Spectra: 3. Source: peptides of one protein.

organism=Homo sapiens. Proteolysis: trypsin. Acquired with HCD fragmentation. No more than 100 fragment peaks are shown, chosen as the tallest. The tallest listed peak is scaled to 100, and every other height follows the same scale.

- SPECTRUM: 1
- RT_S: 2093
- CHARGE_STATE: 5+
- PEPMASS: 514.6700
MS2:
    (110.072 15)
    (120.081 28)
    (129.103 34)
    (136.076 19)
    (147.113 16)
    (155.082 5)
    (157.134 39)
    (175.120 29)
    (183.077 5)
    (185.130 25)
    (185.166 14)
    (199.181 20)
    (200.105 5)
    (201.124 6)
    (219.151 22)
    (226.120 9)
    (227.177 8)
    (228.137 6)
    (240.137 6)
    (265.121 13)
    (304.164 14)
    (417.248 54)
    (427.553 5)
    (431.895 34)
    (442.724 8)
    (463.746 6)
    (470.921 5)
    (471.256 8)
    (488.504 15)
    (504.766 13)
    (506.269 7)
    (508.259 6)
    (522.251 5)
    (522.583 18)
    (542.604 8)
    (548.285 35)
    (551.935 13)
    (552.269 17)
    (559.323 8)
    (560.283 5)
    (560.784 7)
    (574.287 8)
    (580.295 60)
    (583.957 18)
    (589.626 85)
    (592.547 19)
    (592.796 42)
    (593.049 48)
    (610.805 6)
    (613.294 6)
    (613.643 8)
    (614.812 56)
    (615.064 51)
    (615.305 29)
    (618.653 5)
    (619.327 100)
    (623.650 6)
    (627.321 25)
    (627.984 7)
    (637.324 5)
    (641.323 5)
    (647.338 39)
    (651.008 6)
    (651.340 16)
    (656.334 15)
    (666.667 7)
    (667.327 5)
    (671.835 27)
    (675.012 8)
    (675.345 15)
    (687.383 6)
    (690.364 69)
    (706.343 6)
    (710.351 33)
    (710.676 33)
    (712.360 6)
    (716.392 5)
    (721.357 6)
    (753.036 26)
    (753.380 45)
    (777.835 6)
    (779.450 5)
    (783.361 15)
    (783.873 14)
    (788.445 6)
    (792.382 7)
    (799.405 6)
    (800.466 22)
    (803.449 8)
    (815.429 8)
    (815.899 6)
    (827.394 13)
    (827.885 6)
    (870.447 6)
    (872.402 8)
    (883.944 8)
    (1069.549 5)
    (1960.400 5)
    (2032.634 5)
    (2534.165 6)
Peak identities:
y1+ +R: 175.120
y2+ +E: 304.164
y3+ +L: 417.248
y4+ +M: 548.285
y5+ +A: 619.327
y6+ +A: 690.364
y7+ +L: 803.449
y9++ +AH: 506.269
y12+++ +NRE: 470.921
y16+++: 623.650
y17+++ +E: 666.667
y18+++ +M: 710.351
y19+++ +K: 753.036
b2+ +LA: 185.130
b10++: 580.295
b11++ +N: 637.324
b15++: 883.944
b15+++: 589.626
b16+++ +L: 627.321
b17+++ +A: 651.008
b8-H2O++: 442.724
a2+: 157.134
H immonium: 110.072
y12+++ 13C: 471.256
Leading candidate: LAQKMESNKENREAHLAAMLER 0.99

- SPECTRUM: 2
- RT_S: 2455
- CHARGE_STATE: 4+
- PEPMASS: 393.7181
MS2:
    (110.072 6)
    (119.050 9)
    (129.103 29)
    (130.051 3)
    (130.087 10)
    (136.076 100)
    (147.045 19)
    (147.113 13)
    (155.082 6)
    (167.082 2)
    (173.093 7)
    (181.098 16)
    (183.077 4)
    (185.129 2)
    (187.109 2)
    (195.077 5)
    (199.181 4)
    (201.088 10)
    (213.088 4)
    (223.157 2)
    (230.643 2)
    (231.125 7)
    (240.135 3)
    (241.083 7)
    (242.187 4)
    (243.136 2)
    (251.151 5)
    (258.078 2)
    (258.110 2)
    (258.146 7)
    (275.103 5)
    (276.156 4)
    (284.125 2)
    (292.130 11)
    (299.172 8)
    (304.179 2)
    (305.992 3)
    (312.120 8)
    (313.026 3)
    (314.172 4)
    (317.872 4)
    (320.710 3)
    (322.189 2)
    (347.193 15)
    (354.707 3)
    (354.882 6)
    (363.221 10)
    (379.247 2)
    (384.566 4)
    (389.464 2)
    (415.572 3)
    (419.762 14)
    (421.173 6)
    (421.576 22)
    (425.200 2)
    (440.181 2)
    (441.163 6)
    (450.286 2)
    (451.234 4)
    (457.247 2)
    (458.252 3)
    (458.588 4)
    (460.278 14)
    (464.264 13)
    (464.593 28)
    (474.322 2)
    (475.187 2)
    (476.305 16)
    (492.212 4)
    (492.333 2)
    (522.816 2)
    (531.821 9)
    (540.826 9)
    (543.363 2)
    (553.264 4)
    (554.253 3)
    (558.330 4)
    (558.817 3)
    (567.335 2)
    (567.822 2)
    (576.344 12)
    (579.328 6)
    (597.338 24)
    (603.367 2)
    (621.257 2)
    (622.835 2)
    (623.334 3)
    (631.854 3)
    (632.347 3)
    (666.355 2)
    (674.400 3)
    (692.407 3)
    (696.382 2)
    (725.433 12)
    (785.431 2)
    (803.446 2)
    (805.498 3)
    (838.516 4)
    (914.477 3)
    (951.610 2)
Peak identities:
y1+ +K: 147.113
y2+ +E: 276.156
y3+ +A: 347.193
y4+ +L: 460.278
y4++: 230.643
y5+ +H: 597.338
y5++: 299.172
y6+ +K: 725.433
y6++: 363.221
y7+ +L: 838.516
y7++: 419.762
y8+ +L: 951.610
y8++: 476.305
y8+++: 317.872
y9++ +E: 540.826
y10++ +A: 576.344
y10+++: 384.566
b2+ +YQ: 292.130
b3+ +E: 421.173
b4+ +A: 492.212
b5+ +E: 621.257
y1-H2O+: 129.103
y1-NH3+: 130.087
y2-H2O+: 258.146
y5-H2O+: 579.328
y6-NH3++: 354.707
y9-H2O++: 531.821
y10-H2O++: 567.335
y11-NH3++: 632.347
y12-NH3++: 696.382
b2-NH3+: 275.103
b4-NH3+: 475.187
precursor-NH3++++: 389.464
internal EA-CO: 173.093
internal EA-H2O: 183.077
internal LA: 185.129
internal EA: 201.088
internal HL-CO: 223.157
internal LK: 242.187
internal EL: 243.136
internal HL: 251.151
internal QE: 258.110
internal AEL: 314.172
internal HLA: 322.189
internal LKH: 379.247
internal KHLA: 450.286
internal HLAE: 451.234
internal LLKH: 492.333
H immonium: 110.072
Y immonium: 136.076
Leading candidate: YQEAELLKHLAEK 0.99

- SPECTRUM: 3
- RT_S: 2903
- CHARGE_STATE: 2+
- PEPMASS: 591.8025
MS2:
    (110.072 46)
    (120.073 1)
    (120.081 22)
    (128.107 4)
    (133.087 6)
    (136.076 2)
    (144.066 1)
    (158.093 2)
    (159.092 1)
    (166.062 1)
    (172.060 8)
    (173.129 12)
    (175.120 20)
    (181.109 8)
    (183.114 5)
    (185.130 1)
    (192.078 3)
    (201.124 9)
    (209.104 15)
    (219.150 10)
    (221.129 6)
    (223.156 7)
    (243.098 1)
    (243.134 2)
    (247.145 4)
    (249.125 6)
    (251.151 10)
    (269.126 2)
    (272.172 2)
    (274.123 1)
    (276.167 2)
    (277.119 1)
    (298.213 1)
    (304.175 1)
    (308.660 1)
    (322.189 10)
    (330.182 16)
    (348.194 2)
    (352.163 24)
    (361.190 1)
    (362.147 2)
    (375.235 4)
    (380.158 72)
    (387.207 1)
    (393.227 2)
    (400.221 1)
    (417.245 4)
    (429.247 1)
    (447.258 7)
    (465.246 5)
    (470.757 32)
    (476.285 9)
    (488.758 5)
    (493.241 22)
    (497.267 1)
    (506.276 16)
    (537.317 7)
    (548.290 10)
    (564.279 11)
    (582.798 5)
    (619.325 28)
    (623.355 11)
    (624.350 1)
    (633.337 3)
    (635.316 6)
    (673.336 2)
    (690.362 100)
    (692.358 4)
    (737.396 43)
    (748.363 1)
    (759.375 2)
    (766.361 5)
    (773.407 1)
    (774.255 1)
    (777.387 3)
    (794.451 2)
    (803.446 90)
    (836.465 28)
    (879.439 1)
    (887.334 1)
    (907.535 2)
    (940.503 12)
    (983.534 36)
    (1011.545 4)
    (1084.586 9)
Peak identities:
y1+ +R: 175.120
y3+ +LE: 417.245
y4+ +M: 548.290
y5+ +A: 619.325
y6+ +A: 690.362
y7+ +L: 803.446
y8+ +H: 940.503
y8++: 470.757
y9+ +A: 1011.545
y9++: 506.276
b1+ +[Acetyl]-E: 172.060
b2+ +A: 243.098
b3+ +H: 380.158
b4+ +L: 493.241
b5+ +A: 564.279
b6+ +A: 635.316
b7+ +M: 766.361
b8+ +L: 879.439
y1-NH3+: 158.093
y3-NH3+: 400.221
y6-NH3+: 673.336
y9-H2O++: 497.267
b3-H2O+: 362.147
a1+: 144.066
a3+: 352.163
a4+: 465.246
precursor-H2O++: 582.798
internal AH-CO: 181.109
internal LA: 185.130
internal AH: 209.104
internal HL-CO: 223.156
internal LE: 243.134
internal HL: 251.151
internal AAM: 274.123
internal AHL: 322.189
internal LAAM: 387.207
internal AHLA: 393.227
H immonium: 110.072
Leading candidate: [Acetyl]-EAHLAAMLER 0.99

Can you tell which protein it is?
Stathmin-4 (STMN4, Q9H169).

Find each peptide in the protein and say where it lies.
YQEAELLKHLAEK (107-119), LAQKMESNKENREAHLAAMLER (145-166), EAHLAAMLER (157-166).

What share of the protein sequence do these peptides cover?
19% coverage, from 35 of 189 residues.